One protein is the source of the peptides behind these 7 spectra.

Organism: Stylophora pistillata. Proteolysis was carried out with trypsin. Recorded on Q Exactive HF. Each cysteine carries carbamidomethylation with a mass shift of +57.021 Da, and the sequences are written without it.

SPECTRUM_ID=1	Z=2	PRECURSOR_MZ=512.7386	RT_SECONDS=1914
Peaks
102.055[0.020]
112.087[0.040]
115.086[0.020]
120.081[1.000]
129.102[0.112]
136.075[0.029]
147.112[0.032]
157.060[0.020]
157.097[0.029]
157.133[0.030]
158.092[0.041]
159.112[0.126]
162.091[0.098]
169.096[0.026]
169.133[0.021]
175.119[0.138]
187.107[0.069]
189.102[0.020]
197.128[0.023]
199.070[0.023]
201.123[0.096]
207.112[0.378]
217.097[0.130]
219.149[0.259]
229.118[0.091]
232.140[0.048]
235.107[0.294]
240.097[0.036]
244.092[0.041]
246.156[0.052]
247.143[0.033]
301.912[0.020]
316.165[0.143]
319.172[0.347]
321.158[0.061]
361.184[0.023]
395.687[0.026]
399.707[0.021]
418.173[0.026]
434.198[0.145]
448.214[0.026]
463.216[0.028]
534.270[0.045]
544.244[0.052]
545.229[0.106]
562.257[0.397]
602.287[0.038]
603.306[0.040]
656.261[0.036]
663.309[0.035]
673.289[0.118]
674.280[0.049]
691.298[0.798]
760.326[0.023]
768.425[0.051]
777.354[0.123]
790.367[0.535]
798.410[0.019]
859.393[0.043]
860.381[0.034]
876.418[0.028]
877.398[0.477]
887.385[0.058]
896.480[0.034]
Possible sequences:
1) FSVEQDSGR	0.99
Explained peaks: 175.119 [y1 +R], 232.140 [y2 +G], 319.172 [y3 +S], 434.198 [y4 +D], 562.257 [y5 +Q], 691.298 [y6 +E], 790.367 [y7 +V], 395.687 [y7^2], 877.398 [y8 +S], 235.107 [b2 +FS], 463.216 [b4 +VE], 158.092 [y1-NH3], 544.244 [y5-H2O], 545.229 [y5-NH3], 673.289 [y6-H2O], 859.393 [y8-H2O], 217.097 [b2-H2O], 316.165 [b3-H2O], 207.112 [a2], 159.112 [int. SV-CO], 169.096 [int. SV-H2O], 187.107 [int. SV], 201.123 [int. VE-CO], 229.118 [int. VE], 244.092 [int. QD], 102.055 [imm(E)], 112.087 [imm(R-NH3)], 120.081 [imm(F)]

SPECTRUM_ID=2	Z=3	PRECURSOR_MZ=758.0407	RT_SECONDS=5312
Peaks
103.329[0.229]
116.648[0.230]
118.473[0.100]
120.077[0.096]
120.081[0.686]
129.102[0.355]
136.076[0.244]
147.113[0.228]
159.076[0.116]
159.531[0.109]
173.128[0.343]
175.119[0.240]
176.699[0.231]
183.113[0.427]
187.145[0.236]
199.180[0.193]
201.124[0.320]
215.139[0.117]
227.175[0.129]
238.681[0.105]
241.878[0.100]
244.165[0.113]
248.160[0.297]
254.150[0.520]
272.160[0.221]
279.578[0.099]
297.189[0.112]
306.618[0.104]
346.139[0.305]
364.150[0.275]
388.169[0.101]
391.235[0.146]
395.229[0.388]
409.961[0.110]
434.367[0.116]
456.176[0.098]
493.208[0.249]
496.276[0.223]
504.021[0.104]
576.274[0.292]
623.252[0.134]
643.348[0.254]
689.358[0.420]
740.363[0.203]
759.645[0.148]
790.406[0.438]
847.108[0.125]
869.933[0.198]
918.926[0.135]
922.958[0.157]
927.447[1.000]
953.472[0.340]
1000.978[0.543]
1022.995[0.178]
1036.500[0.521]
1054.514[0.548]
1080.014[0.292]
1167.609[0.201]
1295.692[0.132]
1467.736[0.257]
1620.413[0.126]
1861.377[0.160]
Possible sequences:
1) LSAFDGDVGDKITYTLSENAR	0.99
Explained peaks: 175.119 [y1 +R], 576.274 [y5], 689.358 [y6 +L], 790.406 [y7 +T], 953.472 [y8 +Y], 1054.514 [y9 +T], 1167.609 [y10 +I], 1295.692 [y11 +K], 1467.736 [y13 +GD], 869.933 [y16^2 +GDV], 927.447 [y17^2 +D], 1000.978 [y18^2 +F], 1036.500 [y19^2 +A], 1080.014 [y20^2 +S], 201.124 [b2 +LS], 272.160 [b3 +A], 918.926 [y17-NH3^2], 183.113 [b2-H2O], 254.150 [b3-H2O], 173.128 [a2], 244.165 [a3], 159.076 [int. SA], 187.145 [int. IT-CO], 215.139 [int. IT], 120.081 [imm(F)], 136.076 [imm(Y)]

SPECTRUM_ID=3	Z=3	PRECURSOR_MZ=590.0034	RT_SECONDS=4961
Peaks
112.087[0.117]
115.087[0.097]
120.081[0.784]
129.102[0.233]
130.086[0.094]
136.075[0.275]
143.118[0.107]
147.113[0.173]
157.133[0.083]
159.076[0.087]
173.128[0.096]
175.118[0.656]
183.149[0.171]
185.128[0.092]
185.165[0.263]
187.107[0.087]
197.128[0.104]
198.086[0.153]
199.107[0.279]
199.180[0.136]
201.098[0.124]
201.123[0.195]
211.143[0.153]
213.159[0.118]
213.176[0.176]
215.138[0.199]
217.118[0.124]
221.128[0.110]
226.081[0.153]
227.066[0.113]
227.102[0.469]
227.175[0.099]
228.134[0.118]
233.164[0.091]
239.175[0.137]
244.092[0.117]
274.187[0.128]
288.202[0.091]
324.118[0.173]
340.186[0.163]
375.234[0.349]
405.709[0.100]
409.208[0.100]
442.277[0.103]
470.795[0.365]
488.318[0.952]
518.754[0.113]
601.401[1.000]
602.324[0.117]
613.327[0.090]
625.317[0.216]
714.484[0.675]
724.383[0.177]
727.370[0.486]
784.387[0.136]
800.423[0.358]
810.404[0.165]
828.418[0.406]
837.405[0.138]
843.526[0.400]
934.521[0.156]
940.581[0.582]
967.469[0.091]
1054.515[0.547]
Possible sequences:
1) IERDVNTPEIILTVR	0.99
Explained peaks: 175.118 [y1 +R], 274.187 [y2 +V], 375.234 [y3 +T], 488.318 [y4 +L], 601.401 [y5 +I], 714.484 [y6 +I], 843.526 [y7 +E], 940.581 [y8 +P], 470.795 [y8^2], 613.327 [b5], 727.370 [b6 +N], 828.418 [b7 +T], 1054.515 [b9 +PE], 810.404 [b7-H2O], 405.709 [b7-H2O^2], 518.754 [b9-H2O^2], 215.138 [a2], 800.423 [a7], 173.128 [int. TV-CO], 199.107 [int. TP], 199.180 [int. II-CO], 201.123 [int. TV], 227.102 [int. PE], 227.175 [int. II], 340.186 [int. PEI], 112.087 [imm(R-NH3)]

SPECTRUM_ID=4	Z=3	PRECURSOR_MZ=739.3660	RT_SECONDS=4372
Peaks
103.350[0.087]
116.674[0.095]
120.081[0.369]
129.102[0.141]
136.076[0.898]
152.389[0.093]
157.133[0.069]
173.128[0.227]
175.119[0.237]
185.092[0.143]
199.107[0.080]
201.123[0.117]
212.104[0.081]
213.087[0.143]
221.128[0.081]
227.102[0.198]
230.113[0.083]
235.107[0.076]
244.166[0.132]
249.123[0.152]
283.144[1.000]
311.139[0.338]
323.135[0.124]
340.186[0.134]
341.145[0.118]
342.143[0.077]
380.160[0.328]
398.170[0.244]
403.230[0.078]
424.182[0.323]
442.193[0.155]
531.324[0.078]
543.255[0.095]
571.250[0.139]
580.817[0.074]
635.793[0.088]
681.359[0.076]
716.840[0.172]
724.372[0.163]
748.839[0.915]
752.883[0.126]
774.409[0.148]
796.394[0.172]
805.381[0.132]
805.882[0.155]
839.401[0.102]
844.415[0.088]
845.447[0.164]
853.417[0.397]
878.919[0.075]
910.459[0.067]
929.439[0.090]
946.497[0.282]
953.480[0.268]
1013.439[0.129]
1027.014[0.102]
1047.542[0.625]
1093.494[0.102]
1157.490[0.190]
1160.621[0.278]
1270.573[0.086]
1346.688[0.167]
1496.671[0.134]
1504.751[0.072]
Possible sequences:
1) YFSINSGTGEITTANEKLDR	0.99
Explained peaks: 175.119 [y1 +R], 403.230 [y3 +LD], 531.324 [y4 +K], 774.409 [y6 +NE], 845.447 [y7 +A], 946.497 [y8 +T], 1047.542 [y9 +T], 1160.621 [y10 +I], 580.817 [y10^2], 1346.688 [y12 +GE], 724.372 [y13^2 +T], 1504.751 [y14 +G], 752.883 [y14^2], 796.394 [y15^2 +S], 853.417 [y16^2 +N], 953.480 [y18^2 +SI], 1027.014 [y19^2 +F], 311.139 [b2 +YF], 398.170 [b3 +S], 844.415 [y16-H2O^2], 380.160 [b3-H2O], 283.144 [a2], 173.128 [int. SI-CO], 201.123 [int. SI], 235.107 [int. FS], 120.081 [imm(F)], 136.076 [imm(Y)]

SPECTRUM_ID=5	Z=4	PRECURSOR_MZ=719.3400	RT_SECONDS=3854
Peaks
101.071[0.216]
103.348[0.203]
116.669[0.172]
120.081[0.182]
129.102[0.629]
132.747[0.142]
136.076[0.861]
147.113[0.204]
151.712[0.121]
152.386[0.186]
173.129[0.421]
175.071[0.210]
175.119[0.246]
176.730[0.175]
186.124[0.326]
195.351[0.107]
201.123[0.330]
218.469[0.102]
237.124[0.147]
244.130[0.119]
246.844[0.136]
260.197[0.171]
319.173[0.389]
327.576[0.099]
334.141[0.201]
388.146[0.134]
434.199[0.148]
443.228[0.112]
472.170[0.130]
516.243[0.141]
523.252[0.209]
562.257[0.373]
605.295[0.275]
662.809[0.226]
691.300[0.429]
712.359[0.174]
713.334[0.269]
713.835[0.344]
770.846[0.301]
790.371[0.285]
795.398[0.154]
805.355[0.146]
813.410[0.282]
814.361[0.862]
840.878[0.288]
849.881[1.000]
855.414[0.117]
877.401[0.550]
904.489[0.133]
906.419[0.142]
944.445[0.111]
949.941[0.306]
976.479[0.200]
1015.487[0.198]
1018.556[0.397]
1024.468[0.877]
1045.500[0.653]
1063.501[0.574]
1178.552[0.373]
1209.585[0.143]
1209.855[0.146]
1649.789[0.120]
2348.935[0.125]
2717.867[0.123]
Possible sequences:
1) DSQGKPVTYSIASDTDGKFSVEQDSGR	0.99
Explained peaks: 175.119 [y1 +R], 319.173 [y3 +SG], 434.199 [y4 +D], 562.257 [y5 +Q], 691.300 [y6 +E], 790.371 [y7 +V], 877.401 [y8 +S], 1024.468 [y9 +F], 1209.585 [y11 +GK], 605.295 [y11^2], 662.809 [y12^2 +D], 713.334 [y13^2 +T], 770.846 [y14^2 +D], 814.361 [y15^2 +S], 849.881 [y16^2 +A], 906.419 [y17^2 +I], 949.941 [y18^2 +S], 388.146 [b4], 516.243 [b5 +K], 712.359 [b7 +PV], 813.410 [b8 +T], 976.479 [b9 +Y], 1063.501 [b10 +S], 805.355 [y15-H2O^2], 840.878 [y16-H2O^2], 795.398 [b8-H2O], 1045.500 [b10-H2O], 523.252 [b10-H2O^2], 175.071 [a2], 173.129 [int. VT-CO], 186.124 [int. GK], 201.123 [int. VT], 101.071 [imm(Q)], 120.081 [imm(F)], 136.076 [imm(Y)], 713.835 [y13^2 isotope]

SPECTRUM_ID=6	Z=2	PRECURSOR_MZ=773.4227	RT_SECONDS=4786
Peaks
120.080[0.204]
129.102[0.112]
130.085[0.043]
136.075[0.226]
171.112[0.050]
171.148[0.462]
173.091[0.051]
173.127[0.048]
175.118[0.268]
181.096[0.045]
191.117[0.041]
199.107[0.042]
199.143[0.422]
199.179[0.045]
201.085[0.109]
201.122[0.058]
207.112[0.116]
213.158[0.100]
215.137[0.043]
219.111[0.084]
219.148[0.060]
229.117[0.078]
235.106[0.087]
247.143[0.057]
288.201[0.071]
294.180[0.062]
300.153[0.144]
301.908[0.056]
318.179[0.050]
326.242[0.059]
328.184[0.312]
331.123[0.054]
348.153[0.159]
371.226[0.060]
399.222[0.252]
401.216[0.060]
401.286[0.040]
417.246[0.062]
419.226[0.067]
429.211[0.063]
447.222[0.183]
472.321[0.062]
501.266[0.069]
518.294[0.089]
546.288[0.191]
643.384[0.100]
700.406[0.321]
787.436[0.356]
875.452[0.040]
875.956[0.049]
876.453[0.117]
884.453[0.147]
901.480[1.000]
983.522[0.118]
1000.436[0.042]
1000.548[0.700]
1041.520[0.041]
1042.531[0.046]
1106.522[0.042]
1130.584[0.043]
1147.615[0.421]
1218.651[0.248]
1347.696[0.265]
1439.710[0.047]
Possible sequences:
1) VVEAFVNSGGNAILR	0.99
Explained peaks: 175.118 [y1 +R], 288.201 [y2 +L], 401.286 [y3 +I], 472.321 [y4 +A], 643.384 [y6 +GN], 700.406 [y7 +G], 787.436 [y8 +S], 901.480 [y9 +N], 1000.548 [y10 +V], 1147.615 [y11 +F], 1218.651 [y12 +A], 1347.696 [y13 +E], 199.143 [b2 +VV], 328.184 [b3 +E], 399.222 [b4 +A], 546.288 [b5 +F], 884.453 [y9-NH3], 983.522 [y10-NH3], 1130.584 [y11-NH3], 171.148 [a2], 371.226 [a4], 518.294 [a5], 173.091 [int. EA-CO], 191.117 [int. AF-CO], 201.085 [int. EA], 201.122 [int. VE-CO], 219.111 [int. AF], 219.148 [int. FV-CO], 229.117 [int. VE], 247.143 [int. FV], 300.153 [int. VEA], 318.179 [int. AFV], 348.153 [int. EAF], 447.222 [int. VEAF], 120.080 [imm(F)]

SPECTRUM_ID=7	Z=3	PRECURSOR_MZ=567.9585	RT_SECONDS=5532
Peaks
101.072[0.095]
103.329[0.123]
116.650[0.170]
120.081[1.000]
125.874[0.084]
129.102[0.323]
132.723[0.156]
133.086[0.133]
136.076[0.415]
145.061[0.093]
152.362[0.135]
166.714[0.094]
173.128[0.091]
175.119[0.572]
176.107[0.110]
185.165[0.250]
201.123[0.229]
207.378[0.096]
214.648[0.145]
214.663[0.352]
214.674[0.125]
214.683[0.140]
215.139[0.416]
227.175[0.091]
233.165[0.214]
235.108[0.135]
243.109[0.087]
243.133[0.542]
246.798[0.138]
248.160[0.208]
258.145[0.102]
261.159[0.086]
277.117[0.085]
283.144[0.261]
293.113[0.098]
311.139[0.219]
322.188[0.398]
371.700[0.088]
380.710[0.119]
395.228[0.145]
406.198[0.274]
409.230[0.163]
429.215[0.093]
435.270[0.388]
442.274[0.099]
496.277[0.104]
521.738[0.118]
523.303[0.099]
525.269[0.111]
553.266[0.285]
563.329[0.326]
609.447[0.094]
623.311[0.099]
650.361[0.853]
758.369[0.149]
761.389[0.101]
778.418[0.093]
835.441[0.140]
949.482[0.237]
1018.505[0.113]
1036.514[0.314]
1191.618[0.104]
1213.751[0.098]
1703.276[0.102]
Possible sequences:
1) LEYFISGGGQSQLFR	0.99
Explained peaks: 175.119 [y1 +R], 322.188 [y2 +F], 435.270 [y3 +L], 563.329 [y4 +Q], 650.361 [y5 +S], 778.418 [y6 +Q], 835.441 [y7 +G], 949.482 [y9 +GG], 1036.514 [y10 +S], 243.133 [b2 +LE], 406.198 [b3 +Y], 553.266 [b4 +F], 761.389 [y6-NH3], 380.710 [y6-H2O^2], 1018.505 [y10-H2O], 215.139 [a2], 525.269 [a4], 145.061 [int. SG], 173.128 [int. IS-CO], 201.123 [int. IS], 233.165 [int. FI-CO], 243.109 [int. GGQ], 258.145 [int. ISG], 261.159 [int. FI], 283.144 [int. YF-CO], 293.113 [int. EY], 311.139 [int. YF], 101.072 [imm(Q)], 120.081 [imm(F)], 136.076 [imm(Y)]

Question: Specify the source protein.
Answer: Protocadherin Fat 4 (FAT4, A0A2B4T2G2).